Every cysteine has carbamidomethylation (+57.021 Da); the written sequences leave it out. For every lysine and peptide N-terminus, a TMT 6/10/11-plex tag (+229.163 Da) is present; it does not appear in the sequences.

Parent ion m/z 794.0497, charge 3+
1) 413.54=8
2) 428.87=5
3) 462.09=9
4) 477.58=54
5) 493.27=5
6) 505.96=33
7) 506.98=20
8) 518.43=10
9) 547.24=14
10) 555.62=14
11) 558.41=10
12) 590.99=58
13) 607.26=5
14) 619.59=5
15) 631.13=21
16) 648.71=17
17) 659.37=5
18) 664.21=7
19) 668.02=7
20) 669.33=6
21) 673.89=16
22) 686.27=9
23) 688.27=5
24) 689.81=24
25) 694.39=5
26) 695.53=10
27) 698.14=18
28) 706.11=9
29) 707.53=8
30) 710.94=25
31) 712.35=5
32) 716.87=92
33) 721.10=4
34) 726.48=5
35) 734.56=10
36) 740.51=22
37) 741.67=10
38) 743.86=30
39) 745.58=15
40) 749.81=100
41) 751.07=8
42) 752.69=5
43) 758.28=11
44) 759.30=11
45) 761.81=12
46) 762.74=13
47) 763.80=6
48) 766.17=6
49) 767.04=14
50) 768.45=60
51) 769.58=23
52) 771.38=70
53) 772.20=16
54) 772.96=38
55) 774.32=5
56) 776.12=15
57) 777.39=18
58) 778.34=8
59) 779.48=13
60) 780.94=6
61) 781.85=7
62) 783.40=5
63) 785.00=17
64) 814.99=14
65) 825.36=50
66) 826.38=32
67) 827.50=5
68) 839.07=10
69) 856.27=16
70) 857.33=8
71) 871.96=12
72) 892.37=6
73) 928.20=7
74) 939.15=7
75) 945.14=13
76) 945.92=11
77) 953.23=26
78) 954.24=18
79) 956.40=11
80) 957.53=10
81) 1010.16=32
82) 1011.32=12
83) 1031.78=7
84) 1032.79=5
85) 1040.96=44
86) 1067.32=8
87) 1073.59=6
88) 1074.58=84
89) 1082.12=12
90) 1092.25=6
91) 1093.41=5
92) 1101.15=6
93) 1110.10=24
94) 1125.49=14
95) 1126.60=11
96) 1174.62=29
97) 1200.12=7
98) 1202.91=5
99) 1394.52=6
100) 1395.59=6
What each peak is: 555.62 b8++, 590.99 b9++, 689.81 b11++, 762.74 y13++ or b12-H2O++, 771.38 b12++, 814.99 b13++, 871.96 b14++, 1010.16 b16++, 1074.58 b17++
Sequence: FAPPVDRPAPTYSNM[Oxidation]EEVD - near certain
Modified residues: oxidation on M15; Chemical formula: C102[13C]4H159N24[15N]O35S; Mass error: +0.7 ppm; Backbone bonds with an ion: 8 of 18; Order taken from the database: F1-P8, P10-T11, M15-E16, V18-D19

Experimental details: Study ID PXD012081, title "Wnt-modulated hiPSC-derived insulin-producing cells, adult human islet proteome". Origin (species): Homo sapiens. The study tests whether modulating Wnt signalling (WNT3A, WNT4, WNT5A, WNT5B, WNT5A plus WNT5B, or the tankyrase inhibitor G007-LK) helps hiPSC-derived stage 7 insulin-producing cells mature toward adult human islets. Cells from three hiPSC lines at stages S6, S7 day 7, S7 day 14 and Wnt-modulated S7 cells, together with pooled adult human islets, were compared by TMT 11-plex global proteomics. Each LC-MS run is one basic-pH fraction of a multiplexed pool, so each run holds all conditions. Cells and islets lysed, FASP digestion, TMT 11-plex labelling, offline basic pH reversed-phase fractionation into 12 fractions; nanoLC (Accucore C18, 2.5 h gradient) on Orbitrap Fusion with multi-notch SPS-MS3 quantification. Recorded for this sample: run type: fraction series; material: hiPSC-derived pancreatic endocrine cells and adult pancreatic islets (mixed in TMT pool); extract: basic pH reversed-phase peptide fraction. Protease: trypsin. Setup: Orbitrap Fusion, CID. Low-resolution MS/MS; allow 0.5 m/z on fragment masses.